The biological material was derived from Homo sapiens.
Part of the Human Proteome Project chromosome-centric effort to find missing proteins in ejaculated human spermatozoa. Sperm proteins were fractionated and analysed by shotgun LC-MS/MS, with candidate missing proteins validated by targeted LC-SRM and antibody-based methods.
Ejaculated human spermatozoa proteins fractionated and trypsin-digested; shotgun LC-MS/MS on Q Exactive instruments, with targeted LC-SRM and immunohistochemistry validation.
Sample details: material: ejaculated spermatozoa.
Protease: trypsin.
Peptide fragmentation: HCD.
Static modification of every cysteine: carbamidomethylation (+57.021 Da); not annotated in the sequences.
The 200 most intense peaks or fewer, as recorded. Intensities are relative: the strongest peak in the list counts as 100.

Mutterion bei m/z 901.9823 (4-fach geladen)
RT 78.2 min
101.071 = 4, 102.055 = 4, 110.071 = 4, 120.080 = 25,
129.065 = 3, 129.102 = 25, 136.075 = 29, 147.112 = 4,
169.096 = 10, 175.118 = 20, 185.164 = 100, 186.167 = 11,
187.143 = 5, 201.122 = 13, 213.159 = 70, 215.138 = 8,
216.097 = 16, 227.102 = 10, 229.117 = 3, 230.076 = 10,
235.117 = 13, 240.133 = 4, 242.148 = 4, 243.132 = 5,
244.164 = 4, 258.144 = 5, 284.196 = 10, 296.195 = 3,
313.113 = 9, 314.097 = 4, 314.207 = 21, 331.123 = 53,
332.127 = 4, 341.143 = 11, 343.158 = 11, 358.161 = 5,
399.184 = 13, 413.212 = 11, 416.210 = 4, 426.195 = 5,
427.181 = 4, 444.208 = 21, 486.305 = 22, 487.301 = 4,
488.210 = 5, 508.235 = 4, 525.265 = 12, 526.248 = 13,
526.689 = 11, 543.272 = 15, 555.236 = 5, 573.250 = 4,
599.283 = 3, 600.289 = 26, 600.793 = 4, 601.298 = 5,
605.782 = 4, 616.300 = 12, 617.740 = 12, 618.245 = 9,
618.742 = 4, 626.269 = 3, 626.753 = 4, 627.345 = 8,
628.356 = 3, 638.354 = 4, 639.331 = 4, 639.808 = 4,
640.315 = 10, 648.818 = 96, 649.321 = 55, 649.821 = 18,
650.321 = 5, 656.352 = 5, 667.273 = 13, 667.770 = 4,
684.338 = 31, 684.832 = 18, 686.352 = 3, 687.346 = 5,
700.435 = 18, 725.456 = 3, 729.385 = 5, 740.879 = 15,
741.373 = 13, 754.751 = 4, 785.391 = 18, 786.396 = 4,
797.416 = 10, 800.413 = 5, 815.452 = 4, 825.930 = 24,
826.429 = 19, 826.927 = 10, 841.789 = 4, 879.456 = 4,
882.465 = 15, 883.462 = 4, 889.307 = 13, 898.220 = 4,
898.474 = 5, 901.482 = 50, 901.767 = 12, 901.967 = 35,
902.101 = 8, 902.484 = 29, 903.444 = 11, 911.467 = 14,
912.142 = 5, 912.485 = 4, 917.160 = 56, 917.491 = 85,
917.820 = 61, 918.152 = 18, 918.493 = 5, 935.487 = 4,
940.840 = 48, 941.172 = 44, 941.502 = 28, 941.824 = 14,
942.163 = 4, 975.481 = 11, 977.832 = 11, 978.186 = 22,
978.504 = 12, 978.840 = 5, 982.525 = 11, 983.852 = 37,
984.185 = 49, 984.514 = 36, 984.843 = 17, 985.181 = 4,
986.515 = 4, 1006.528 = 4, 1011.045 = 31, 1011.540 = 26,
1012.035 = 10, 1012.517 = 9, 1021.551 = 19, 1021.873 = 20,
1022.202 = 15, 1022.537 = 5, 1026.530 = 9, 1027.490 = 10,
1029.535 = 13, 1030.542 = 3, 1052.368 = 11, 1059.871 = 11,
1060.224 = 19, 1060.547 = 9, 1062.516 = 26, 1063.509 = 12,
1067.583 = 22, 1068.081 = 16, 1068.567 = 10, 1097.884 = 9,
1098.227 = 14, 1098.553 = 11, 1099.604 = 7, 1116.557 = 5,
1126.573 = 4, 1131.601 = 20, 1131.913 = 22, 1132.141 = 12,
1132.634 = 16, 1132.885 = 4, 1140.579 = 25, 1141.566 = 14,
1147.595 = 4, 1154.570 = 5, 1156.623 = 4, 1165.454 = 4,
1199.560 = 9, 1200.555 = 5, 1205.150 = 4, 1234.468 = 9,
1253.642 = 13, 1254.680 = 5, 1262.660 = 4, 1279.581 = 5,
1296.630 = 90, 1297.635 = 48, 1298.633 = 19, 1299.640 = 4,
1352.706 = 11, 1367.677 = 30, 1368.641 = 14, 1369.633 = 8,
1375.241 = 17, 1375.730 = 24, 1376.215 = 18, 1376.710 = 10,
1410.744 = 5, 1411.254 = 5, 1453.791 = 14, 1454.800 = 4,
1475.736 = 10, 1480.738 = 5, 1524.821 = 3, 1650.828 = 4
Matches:
1. VLTNDIEAPENFKIGSLLGLLAPHSCDTLPTIR - very strong
PTMs: only the fixed ones; Molecular formula: C160H262N42O50S; Theoretical neutral mass: 3603.8971 Da; Precursor error: +0.8 ppm; Protein match: Maestro heat-like repeat-containing protein family member 2B (MROH2B, Q7Z745); Species: Homo sapiens; Precursor neutral mass: 3603.900 Da; Residues whose order the peaks leave open: V1-L2, P9-E10, S16-L17, T28-L29, P30-I32
Labelled peaks: 185.164 a2; 648.818 y11++; 1296.630 y11; 917.491 y25+++ M+1; 213.159 b2; 917.820 y25+++ M+2; 917.160 y25+++; 649.321 y11++ M+1; 331.123 internal TND; 984.185 y27+++ M+1; 940.840 y26+++; 1297.635 y11 M+1; 941.172 y26+++ M+1; 983.852 y27+++; 984.514 y27+++ M+2; 684.338 y12++; 1011.045 y19++; 1367.677 y12; 941.502 y26+++ M+2; 600.289 y10++; 1011.540 y19++ M+1; 1062.516 y9; 120.080 imm. F; 825.930 y15++; 486.305 y4; 1067.583 y20++; 314.207 b3; 444.208 internal LTND; 175.118 y1; 1131.601 y31+++; 1021.551 y28+++; 1298.633 y11 M+2; 826.429 y15++ M+1; 649.821 y11++ M+2; 700.435 y6; 918.152 y25+++ M+3; 785.391 b7; 984.843 y27+++ M+3; 1375.241 y25++; 216.097 internal TN; 1068.081 y20++ M+1; 543.272 b5; 882.465 y16++; 740.879 y13++; 1098.227 y30+++ M+1; 235.117 internal PH; 201.122 internal SL; 526.248 b5-NH3; 525.265 b5-H2O; 343.158 internal NDI; 1098.553 y30+++ M+2; 982.525 y18++; 341.143 internal PEN; 1059.871 y29+++; 975.481 y8; 186.167 a2 M+1; 797.416 y14++; 1012.035 y19++ M+2; 169.096 internal AP; 284.196 internal LLG; 640.315 y11-NH3++; 826.927 y15++ M+2; 230.076 internal ND; 227.102 internal PE; 1097.884 y30+++; 1199.560 y10; 313.113 internal TND-H2O; 215.138 internal LT; 656.352 b6; 258.144 internal IGS; 488.210 internal PENF; 1480.738 y13; 1411.254 y26++ M+1; 1410.744 y26++; 358.161 internal DIE; 187.143 internal LT-CO; 243.132 internal IE; 601.298 y10++ M+2; 1279.581 y11-NH3; 1200.555 y10 M+1; 650.321 y11++ M+3; 729.385 internal PENFKI; 1650.828 y15; 427.181 internal EAPE; 754.751 y21+++; 815.452 y7; 935.487 b9-H2O; 110.071 imm. H; 1299.640 y11 M+3; 786.396 b7 M+1; 638.354 b6-H2O; 639.808 y11-H2O++; 639.331 b6-NH3; 1205.150 y22++; 1006.528 b19++; 841.789 y23+++; 332.127 internal TND M+1; 240.133 internal IGS-H2O; 600.793 y10++ M+1; 102.055 imm. E; 229.117 internal DI; 296.195 b3-H2O